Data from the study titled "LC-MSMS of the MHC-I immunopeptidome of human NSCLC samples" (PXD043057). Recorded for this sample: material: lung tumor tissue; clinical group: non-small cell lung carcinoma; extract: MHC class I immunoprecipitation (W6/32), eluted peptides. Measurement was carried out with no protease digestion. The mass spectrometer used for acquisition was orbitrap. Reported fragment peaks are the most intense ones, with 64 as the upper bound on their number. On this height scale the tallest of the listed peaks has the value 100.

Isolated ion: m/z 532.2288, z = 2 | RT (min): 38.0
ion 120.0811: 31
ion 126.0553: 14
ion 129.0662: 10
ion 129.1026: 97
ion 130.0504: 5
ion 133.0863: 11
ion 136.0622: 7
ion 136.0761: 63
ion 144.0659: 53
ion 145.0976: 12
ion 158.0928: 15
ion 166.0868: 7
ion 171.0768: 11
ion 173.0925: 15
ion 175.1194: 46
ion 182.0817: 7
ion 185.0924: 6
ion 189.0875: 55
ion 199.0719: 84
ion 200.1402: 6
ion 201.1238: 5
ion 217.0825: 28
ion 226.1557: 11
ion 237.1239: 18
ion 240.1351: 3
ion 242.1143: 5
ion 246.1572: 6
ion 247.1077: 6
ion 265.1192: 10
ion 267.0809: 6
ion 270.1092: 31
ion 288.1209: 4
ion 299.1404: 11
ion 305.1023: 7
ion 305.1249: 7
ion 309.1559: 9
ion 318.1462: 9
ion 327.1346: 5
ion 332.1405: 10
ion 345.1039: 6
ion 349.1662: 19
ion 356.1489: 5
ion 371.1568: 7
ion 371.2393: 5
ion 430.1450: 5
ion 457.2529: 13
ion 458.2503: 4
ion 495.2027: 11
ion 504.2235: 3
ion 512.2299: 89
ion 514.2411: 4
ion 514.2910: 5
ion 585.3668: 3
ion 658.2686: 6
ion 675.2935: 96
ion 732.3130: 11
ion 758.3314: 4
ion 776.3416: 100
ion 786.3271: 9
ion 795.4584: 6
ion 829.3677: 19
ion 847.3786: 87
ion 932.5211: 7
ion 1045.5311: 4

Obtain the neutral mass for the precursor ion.
1062.443 Da, from (m/z − 1.00728) × 2.

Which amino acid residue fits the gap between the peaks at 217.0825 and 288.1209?
That is a gap of 71.0384, so it matches alanine (A) (residue mass 71.0371).

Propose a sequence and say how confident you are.
DTATYYCAR
Chance of being right: 99%

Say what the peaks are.
136.0761 imm Y, 145.0976 internal TA-CO, 158.0928 y1-NH3, 173.0925 internal TA, 175.1194 y1, 189.0875 a2, 199.0719 b2-H2O, 217.0825 b2, 237.1239 internal TY-CO, 246.1572 y2, 247.1077 internal TY-H2O, 265.1192 internal TY, 267.0809 internal YC, 270.1092 b3-H2O, 288.1209 b3, 299.1404 internal YY-CO, 327.1346 internal YY, 332.1405 y3-NH3, 349.1662 y3, 371.1568 b4-H2O, 430.1450 internal YYC, 495.2027 y4-NH3, 512.2299 y4, 658.2686 y5-NH3, 675.2935 y5, 758.3314 y6-H2O, 776.3416 y6, 829.3677 y7-H2O, 847.3786 y7

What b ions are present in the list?
b2 and b3.

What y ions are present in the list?
y1, y2, y3, y4, y5, y6 and y7.

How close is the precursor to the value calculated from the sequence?
Calculated m/z 532.2293 implies an error of -0.9 ppm.

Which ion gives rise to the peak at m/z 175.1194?
The peak at m/z 175.1194 is assigned to y1, which represents the last residue (R), charge 1+.